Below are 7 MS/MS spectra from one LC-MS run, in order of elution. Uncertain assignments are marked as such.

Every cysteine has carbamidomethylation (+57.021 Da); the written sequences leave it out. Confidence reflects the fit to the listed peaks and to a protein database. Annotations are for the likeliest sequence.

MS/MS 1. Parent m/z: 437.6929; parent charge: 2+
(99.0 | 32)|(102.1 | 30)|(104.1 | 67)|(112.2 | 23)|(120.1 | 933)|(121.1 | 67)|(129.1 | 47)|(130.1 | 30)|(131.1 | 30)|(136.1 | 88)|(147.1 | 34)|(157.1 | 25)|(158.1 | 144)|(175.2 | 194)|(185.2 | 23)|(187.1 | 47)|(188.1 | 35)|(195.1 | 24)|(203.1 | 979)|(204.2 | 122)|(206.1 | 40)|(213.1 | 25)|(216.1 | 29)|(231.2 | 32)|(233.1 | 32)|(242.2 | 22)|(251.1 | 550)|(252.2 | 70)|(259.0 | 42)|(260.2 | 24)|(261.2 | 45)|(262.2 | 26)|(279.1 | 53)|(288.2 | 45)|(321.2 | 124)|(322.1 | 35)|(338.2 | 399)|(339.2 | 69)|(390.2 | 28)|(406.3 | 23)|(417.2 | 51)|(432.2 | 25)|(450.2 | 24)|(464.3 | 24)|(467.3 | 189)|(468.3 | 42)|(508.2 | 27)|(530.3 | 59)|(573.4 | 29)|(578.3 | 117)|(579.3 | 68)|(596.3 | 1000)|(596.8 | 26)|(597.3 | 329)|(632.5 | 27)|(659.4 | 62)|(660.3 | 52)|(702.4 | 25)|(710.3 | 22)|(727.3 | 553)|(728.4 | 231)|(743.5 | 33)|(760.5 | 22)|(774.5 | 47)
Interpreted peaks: none made
Putative peptide: no peptide assigned

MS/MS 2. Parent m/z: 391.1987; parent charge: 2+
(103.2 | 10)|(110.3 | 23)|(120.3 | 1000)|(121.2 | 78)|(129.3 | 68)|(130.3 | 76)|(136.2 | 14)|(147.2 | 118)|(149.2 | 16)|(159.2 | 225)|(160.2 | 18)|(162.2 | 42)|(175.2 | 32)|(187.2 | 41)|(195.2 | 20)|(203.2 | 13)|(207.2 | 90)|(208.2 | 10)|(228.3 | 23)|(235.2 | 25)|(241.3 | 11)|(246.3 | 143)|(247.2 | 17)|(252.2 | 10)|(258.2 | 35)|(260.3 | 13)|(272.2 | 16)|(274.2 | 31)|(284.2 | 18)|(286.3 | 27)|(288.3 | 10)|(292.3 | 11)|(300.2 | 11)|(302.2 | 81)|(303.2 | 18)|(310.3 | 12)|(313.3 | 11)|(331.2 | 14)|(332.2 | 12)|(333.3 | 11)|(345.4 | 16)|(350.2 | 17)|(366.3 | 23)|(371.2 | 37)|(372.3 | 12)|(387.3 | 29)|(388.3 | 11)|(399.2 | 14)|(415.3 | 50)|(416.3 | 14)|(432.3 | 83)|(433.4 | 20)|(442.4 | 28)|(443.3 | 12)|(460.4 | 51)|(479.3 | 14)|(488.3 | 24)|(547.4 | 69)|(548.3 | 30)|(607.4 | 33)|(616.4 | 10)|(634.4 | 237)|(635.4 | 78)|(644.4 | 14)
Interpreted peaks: none made
Putative peptide: unidentified

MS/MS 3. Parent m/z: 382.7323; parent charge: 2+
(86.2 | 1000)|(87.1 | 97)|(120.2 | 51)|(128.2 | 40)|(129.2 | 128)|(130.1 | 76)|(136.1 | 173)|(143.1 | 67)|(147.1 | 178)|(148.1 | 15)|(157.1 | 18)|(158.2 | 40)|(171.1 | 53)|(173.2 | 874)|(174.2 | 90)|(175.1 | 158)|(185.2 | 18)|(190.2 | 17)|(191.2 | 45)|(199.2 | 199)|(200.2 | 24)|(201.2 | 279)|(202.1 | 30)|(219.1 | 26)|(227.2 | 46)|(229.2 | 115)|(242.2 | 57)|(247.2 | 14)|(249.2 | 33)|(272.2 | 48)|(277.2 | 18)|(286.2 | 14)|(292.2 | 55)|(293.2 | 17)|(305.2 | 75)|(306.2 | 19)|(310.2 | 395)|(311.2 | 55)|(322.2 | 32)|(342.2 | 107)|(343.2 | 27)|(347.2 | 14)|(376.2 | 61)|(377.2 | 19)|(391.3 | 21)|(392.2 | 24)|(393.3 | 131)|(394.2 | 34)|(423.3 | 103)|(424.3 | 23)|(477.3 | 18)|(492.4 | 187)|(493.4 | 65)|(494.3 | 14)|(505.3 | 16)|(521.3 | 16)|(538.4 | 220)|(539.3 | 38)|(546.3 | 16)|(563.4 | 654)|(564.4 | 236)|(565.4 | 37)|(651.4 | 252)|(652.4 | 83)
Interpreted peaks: none made
Putative peptide: no peptide assigned

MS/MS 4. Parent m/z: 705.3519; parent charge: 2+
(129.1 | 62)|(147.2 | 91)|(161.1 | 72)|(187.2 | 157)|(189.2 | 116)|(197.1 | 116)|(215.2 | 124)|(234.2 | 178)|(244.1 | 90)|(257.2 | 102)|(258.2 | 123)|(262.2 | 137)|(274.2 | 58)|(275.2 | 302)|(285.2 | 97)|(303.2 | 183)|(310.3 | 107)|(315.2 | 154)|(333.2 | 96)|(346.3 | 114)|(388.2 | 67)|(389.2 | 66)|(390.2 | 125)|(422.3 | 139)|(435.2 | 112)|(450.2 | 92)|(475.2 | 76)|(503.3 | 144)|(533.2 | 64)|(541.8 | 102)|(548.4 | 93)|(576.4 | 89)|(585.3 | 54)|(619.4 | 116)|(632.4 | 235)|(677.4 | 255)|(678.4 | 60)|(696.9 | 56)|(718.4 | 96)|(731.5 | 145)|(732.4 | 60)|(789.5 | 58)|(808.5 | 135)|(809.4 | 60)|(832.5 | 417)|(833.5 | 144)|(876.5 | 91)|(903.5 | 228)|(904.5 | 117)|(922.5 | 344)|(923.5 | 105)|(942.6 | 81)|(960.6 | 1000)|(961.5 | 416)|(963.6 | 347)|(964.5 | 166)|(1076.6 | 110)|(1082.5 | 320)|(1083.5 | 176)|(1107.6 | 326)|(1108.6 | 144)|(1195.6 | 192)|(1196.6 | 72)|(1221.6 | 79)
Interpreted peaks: none made
Putative peptide: unassigned

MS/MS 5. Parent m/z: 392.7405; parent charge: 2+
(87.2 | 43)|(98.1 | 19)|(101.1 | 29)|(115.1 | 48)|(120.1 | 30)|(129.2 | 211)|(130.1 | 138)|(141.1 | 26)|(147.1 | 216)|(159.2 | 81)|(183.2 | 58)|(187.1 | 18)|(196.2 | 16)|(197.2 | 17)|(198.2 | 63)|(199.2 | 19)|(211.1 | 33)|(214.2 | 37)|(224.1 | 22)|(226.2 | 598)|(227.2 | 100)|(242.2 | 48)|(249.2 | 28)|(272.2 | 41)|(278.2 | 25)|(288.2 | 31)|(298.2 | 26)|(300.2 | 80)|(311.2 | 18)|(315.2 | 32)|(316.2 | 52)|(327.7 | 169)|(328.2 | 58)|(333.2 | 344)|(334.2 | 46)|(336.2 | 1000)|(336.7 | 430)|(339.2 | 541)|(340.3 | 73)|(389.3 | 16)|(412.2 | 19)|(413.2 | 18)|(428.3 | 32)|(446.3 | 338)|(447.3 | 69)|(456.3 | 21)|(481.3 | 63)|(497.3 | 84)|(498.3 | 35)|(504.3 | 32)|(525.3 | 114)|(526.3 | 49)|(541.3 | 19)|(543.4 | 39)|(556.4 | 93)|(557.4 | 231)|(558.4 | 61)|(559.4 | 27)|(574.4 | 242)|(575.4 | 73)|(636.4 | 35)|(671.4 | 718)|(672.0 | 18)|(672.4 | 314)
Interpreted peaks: none made
Putative peptide: none found

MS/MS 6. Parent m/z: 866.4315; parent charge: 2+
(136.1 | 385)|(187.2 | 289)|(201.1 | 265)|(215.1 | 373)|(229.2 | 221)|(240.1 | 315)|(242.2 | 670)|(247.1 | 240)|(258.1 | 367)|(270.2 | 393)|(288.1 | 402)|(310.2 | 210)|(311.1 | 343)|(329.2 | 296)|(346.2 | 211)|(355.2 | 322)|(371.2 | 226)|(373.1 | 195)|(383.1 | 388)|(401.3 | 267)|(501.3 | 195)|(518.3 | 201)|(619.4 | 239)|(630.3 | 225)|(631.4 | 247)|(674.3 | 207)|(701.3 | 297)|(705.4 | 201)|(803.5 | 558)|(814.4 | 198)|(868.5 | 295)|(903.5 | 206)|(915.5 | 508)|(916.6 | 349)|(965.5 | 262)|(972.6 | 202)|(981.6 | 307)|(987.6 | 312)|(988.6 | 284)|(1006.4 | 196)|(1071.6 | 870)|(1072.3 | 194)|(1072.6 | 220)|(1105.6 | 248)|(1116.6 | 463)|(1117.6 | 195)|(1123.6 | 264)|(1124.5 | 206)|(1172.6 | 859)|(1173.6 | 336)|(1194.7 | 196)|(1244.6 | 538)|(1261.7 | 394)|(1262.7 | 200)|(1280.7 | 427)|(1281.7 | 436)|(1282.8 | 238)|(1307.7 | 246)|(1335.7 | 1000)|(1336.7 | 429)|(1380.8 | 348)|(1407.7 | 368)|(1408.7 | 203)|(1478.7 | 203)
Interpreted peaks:
y2-NH3 187.2
y6 674.3
y8 915.5
y8 isotope 916.6
Putative peptide: M(+15.99)EIPNESLQEIVEGK
Certainty: speculative, 30%
Other contenders: none close

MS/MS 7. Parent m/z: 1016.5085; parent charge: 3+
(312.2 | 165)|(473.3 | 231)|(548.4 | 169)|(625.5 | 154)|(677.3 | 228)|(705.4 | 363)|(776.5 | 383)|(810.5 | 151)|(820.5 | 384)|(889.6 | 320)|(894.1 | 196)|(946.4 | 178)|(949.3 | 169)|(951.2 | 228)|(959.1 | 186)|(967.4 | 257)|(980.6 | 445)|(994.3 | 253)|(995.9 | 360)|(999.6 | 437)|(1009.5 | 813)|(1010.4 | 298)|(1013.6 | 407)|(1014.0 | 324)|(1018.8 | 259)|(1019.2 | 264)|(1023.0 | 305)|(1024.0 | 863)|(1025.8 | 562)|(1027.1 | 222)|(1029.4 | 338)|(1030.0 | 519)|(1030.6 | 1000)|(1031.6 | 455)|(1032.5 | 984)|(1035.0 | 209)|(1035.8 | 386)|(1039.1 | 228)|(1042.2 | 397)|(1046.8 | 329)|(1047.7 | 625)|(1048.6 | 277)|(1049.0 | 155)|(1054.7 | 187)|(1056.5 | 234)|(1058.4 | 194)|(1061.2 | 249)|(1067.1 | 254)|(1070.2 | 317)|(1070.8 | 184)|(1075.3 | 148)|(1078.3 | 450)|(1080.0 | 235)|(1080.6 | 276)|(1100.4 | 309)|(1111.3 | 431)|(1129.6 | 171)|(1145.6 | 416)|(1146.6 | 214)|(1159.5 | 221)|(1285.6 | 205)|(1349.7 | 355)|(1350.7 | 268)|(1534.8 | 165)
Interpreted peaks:
y4 473.3
b5 548.4
b6 677.3
y6 705.4
b7 776.5
y7 820.5
b8 889.6
b19^2 1009.5
y9-NH3 1013.6
y9 1030.6
b20-H2O^2 1049.0
b20^2 1058.4
y20^2 1080.0
y10 1145.6
y10 isotope 1146.6
y12 1349.7
y12 isotope 1350.7
y14 1534.8
Putative peptide: YAEALEVIPLTIAENAGM(+15.99)DPIDTMANLR
Certainty: good, 90%
Other contenders: none close

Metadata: The biological material was derived from Nitrosopumilus maritimus SCM1. Experimental condition: strain: SCM1; material: whole cells; medium: trace metal clean medium with 1 mM ammonia. The digesting enzyme was trypsin. Source instrument: Orbitrap Fusion. Fragment masses are of low resolution, good to about 0.5 m/z.